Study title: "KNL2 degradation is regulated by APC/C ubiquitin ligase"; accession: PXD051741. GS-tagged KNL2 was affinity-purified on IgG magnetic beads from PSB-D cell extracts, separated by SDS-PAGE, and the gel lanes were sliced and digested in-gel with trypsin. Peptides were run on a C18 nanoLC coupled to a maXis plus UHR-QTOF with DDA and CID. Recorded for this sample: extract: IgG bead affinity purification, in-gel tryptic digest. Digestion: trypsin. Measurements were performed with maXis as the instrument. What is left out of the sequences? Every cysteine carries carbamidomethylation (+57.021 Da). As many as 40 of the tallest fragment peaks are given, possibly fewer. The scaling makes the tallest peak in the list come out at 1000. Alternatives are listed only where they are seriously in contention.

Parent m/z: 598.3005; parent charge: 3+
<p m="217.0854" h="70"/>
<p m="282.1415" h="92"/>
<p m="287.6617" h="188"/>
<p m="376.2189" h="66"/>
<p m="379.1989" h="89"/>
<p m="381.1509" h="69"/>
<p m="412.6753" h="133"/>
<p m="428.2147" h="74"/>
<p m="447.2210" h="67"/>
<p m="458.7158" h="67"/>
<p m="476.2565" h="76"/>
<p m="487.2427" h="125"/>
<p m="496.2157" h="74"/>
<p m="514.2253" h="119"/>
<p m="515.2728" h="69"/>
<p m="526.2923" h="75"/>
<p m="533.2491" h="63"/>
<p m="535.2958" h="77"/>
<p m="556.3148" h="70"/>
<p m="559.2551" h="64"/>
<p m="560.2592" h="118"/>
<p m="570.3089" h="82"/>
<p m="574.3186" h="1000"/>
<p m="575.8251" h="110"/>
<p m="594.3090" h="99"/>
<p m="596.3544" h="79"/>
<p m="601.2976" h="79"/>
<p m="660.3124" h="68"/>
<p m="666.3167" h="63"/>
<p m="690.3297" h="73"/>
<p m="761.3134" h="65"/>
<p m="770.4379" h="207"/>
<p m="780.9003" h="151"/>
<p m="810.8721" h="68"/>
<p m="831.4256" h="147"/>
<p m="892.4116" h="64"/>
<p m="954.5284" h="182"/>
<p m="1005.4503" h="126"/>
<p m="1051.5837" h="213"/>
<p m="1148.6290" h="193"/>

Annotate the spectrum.
376.2189 y3, 574.3186 y5, 287.6617 y5^2, 770.4379 y7, 954.5284 y9, 1051.5837 y10, 526.2923 y10^2, 1148.6290 y11, 780.9003 y15^2, 831.4256 y16^2, 556.3148 y5-H2O, 1005.4503 b10-H2O, 379.1989 internal PPPS, 428.2147 internal PTTQ

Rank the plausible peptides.
MTTSSHPPPSPVPTTQK (0.99)